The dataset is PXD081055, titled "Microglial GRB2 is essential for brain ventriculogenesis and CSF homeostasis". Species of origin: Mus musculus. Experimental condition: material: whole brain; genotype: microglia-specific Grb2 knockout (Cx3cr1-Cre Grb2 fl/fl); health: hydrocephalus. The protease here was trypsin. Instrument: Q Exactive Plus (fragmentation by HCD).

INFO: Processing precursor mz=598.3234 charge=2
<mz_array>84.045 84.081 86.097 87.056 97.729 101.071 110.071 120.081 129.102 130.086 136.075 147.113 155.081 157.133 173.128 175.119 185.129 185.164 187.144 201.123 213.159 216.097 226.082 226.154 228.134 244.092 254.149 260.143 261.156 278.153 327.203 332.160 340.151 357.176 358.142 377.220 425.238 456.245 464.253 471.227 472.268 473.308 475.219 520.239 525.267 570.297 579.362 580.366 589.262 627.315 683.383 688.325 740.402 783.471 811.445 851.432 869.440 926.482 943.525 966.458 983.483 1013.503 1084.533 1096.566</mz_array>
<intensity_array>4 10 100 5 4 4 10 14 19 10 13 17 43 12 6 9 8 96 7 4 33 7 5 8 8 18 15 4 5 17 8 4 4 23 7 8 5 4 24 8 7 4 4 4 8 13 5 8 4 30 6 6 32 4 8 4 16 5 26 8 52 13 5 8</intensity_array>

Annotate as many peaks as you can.
imm E-H2O at 84.045, imm K-NH3 at 84.081, imm L/I at 86.097, imm N at 87.056, y1-H2O at 129.102, y1-NH3 at 130.086, imm Y at 136.075, y1 at 147.113, a2 at 185.164, b2 at 213.159, internal NE-CO at 216.097, internal NE-H2O at 226.082, internal LN at 228.134, internal NE at 244.092, y2-H2O at 260.143, y2 at 278.153, b3 at 327.203, internal LNE at 357.176, y3 at 377.220, b4 at 456.245, y4 at 464.253, internal NELY at 520.239, y5 at 627.315, y6 at 740.402, y7-H2O at 851.432, y7 at 869.440, y8-NH3 at 966.458, y8 at 983.483, y9 at 1096.566

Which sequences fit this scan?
{"VLNELYSVMK": "99%"}
Looks chimeric with: LASDAGIFFTR/2 at m/z 599.32, with y1 at 175.119, b2 at 185.129, y5 at 683.383, y7 at 811.445, y9 at 1013.503, y10 at 1084.533